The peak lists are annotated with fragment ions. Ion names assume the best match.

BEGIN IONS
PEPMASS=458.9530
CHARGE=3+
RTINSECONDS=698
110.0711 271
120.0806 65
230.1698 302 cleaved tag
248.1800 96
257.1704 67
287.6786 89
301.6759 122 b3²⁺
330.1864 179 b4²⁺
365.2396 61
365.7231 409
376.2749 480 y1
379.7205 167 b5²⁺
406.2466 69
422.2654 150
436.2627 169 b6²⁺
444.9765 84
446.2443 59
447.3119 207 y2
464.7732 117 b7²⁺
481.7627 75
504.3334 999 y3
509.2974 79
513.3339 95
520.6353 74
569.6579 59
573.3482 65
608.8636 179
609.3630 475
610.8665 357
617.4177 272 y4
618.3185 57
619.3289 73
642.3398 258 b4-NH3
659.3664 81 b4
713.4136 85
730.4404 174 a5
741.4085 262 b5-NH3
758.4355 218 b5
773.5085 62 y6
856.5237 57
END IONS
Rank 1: (+229.16)-RSEGVLGAK(+229.16)
Match probability: 0.99
Modified residues: a TMT 6/10/11-plex tag on the N-terminus and a TMT 6/10/11-plex tag on K9; Monoisotopic mass: 1373.8396 Da; Mass error: -1.8 ppm; Taxon: Chaetomium thermophilum; Neutral mass: 1373.837 Da; Order taken from the database: R1-E3

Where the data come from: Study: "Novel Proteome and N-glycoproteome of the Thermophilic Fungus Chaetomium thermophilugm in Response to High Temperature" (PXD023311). Species: Thermochaetoides thermophila. The sample: strain: CGMCC 3.17990; material: mycelium; medium: CCM medium; time: 3 days growth; temperature: 30, 50 and 55 °C mixed in one TMT set; fraction: 13. The proteins had been digested by trypsin. The fragmentation method was HCD, and the measurements were made on Q Exactive Plus.